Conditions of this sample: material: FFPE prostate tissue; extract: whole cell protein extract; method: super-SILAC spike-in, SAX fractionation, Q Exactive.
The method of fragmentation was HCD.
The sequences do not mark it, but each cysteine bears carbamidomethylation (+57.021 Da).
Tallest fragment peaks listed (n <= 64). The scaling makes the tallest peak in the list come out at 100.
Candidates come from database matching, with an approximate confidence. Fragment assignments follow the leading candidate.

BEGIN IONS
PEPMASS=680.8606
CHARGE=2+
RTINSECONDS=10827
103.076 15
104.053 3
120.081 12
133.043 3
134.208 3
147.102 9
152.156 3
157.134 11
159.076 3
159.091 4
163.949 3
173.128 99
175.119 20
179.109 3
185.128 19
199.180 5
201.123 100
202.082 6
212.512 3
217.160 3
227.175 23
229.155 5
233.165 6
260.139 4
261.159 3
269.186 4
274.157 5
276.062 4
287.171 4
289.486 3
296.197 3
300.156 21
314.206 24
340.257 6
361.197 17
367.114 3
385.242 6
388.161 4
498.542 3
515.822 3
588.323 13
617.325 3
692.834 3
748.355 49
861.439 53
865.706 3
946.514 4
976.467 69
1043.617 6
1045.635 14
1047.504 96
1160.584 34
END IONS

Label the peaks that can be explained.
175.119 is y1, 361.197 is y2, 588.323 is y4, 748.355 is y5, 861.439 is y6, 976.467 is y7, 1047.504 is y8, 1160.584 is y9, 201.123 is b2, 314.206 is b3, 385.242 is b4, 296.197 is b3-18, 173.128 is a2, 157.134 is internal-LA-28, 185.128 is internal-LA, 199.180 is internal-LL-28, 227.175 is internal-LL, 300.156 is internal-LAD, 388.161 is internal-ICN, 133.043 is imm C(cam), 159.091 is imm W

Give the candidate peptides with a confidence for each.
SLLADICNLWR
ID confidence: probable, 90%

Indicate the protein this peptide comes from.
Alpha-N-acetylgalactosaminidase (NAGA, P17050), residues 203 to 213.